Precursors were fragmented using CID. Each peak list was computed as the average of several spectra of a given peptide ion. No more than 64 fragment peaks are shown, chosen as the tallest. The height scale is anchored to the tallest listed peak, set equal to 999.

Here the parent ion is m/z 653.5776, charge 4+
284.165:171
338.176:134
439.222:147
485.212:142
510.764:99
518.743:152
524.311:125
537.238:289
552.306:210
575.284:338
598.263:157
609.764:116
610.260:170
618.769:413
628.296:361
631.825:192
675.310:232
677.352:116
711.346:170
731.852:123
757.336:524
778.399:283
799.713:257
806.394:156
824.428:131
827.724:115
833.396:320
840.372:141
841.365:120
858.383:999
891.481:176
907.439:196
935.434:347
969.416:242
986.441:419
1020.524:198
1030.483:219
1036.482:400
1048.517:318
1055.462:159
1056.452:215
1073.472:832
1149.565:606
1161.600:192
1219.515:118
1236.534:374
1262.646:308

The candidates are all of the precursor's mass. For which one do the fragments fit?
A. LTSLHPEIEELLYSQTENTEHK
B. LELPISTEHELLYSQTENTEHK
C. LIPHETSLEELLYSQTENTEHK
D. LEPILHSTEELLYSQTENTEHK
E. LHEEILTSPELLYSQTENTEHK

Option A, LTSLHPEIEELLYSQTENTEHK. Matching the b and y ions to the spectrum gives 23 for A, 18 for B, 20 for C, 19 for D and 18 for E.

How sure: 99%
Interpreted peaks: {"y2": 284.17, "int. SLH": 338.18, "int. TSLH": 439.22, "y8-NH3^2": 485.21, "b9^2": 510.76, "a5": 524.31, "y9^2": 537.24, "b5": 552.31, "b10^2": 575.28, "int. PEIEE": 598.26, "y10-H2O^2": 609.76, "y10-NH3^2": 610.26, "y10^2": 618.77, "y5": 628.30, "b11^2": 631.83, "y11^2": 675.31, "int. PEIEEL": 711.35, "y12^2": 731.85, "y6": 757.34, "b7": 778.40, "y20^3": 799.71, "y21^3": 833.40, "y7-H2O": 840.37, "y7-NH3": 841.37, "y7": 858.38, "b8": 891.48, "y8-NH3": 969.42, "y8": 986.44, "b9": 1020.52, "y17^2": 1030.48, "y9-H2O": 1055.46, "y9-NH3": 1056.45, "y9": 1073.47, "b10": 1149.57, "y10-NH3": 1219.52, "y10": 1236.53, "b11": 1262.65}